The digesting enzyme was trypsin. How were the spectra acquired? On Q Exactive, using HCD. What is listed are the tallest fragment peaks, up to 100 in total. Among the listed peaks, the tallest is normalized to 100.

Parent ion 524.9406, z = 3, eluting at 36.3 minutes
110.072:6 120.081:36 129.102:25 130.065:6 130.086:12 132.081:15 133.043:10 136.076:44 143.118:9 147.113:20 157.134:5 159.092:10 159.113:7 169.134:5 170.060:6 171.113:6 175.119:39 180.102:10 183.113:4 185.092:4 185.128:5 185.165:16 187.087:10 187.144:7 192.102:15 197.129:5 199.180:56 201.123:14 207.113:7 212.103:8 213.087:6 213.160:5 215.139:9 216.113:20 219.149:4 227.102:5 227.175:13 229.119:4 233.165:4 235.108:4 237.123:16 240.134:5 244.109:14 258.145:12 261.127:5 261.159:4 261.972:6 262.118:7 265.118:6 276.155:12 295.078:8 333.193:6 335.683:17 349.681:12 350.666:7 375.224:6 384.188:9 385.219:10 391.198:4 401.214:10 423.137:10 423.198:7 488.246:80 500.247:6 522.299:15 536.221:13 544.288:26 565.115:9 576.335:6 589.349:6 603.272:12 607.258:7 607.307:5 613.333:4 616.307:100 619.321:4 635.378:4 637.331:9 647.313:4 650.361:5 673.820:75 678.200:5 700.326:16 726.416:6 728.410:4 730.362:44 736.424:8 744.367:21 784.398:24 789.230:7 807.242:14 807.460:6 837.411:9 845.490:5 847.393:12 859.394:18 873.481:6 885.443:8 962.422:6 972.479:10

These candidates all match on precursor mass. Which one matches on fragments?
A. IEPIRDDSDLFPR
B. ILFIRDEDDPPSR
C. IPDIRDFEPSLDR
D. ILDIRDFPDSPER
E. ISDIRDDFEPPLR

D = ILDIRDFPDSPER. Matching the b and y ions to the spectrum gives 2 for A, 4 for B, 2 for C, 14 for D and 3 for E.

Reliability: 0.99
Explained peaks: 175.119: y1, 401.214: y3, 488.246: y4, 603.272: y5, 700.326: y6, 350.666: y6++, 847.393: y7, 962.422: y8, 616.307: y10++, 673.820: y11++, 730.362: y12++, 227.175: b2, 726.416: b6, 873.481: b7, 384.188: y3-NH3, 607.307: y10-H2O++, 199.180: a2, 845.490: a7, 185.092: SP internal, 201.123: LD-CO internal, 213.087: PD internal, 227.102: PE internal, 229.119: LD internal, 385.219: DIR internal, 500.247: DIRD internal, 120.081: Imm-F